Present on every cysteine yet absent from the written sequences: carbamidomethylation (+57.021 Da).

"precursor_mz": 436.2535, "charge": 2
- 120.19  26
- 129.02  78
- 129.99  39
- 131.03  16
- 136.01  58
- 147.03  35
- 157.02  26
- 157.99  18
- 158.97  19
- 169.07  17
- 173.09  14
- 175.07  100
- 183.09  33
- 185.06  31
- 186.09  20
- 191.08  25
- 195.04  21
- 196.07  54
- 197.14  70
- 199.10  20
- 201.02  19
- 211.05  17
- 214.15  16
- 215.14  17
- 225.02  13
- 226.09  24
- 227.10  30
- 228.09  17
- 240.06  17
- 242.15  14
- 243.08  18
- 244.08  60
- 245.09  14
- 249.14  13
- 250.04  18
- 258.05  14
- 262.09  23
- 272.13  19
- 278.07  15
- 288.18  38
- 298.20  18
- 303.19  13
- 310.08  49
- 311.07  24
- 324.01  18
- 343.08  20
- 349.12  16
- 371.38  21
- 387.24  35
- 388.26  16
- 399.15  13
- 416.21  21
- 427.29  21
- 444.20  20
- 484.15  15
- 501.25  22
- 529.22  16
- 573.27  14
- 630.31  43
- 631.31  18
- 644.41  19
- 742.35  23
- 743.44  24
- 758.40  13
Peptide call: LNDLIQR
Confidence: probable
Modifications: none
Error: +0.2 ppm
Matched intensity: 16%
Bond coverage: 6 of 6
Neutral mass: 870.492 Da
Peak assignments: 175.07: y_1, 303.19: y_2, 416.21: y_3, 529.22: y_4, 644.41: y_5, 758.40: y_6, 343.08: b_3, 157.02: y_1-H2O, 211.05: b_2-NH3, 427.29: p-H2O++

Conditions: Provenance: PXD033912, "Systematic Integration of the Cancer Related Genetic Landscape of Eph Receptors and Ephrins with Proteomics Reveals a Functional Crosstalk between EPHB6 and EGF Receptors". The material is from Homo sapiens. Sample conditions: strain: HEK293 Flp-In T-REx; material: cells; extract: streptavidin pulldown (BioID). The peptides were measured on Orbitrap Fusion. Fragments were measured at unit resolution, so match them within 0.5 m/z.